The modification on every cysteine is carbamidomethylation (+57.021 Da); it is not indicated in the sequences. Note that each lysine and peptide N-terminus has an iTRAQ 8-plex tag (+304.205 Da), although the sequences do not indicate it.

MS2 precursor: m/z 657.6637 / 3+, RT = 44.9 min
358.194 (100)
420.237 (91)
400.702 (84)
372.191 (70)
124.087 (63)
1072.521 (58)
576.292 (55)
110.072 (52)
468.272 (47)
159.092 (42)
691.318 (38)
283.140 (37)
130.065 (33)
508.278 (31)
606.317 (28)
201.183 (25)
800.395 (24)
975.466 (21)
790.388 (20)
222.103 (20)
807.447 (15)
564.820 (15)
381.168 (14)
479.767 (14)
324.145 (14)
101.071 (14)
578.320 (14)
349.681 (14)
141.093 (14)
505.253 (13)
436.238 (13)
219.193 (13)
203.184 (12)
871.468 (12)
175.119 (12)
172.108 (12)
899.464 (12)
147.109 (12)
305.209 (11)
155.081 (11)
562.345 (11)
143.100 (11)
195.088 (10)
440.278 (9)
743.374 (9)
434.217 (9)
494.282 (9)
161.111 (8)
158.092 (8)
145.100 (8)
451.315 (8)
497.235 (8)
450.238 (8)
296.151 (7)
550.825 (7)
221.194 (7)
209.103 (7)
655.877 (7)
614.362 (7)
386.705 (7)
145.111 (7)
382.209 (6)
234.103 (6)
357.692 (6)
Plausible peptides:
  DWHGVPGQVDAAMAGR	99%
PTMs: only the fixed ones | Chemical formula: C78[13C]7H131N26[15N]O25S | Error: -2.2 ppm | Explained intensity: 59% | Measured neutral mass: 1969.969 Da | Residues whose order the peaks leave open: G7-Q8, M13-G15
Labelled peaks:
- 101.07: Q immonium
- 110.07: H immonium
- 155.08: int PG
- 158.09: y1-NH3
- 159.09: W immonium
- 175.12: y1
- 195.09: int HG
- 283.14: int PGQ
- 296.15: int WH-CO
- 305.21: cleaved tag
- 324.15: int WH
- 372.19: b3++
- 381.17: int WHG
- 382.21: int VPGQ
- 400.70: b4++
- 420.24: b1
- 434.22: y4
- 450.24: b5++
- 497.24: int PGQVD
- 505.25: y5
- 576.29: y6
- 578.32: a2
- 606.32: b2
- 691.32: y7
- 743.37: b3
- 790.39: y8
- 800.40: b4
- 871.47: a5
- 899.46: b5
- 975.47: y10
- 1072.52: y11

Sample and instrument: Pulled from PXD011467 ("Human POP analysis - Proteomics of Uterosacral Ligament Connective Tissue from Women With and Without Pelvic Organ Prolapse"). Sample: Homo sapiens. Experimental condition: material: uterosacral ligament connective tissue. enzyme=trypsin. Data acquired on Q Exactive.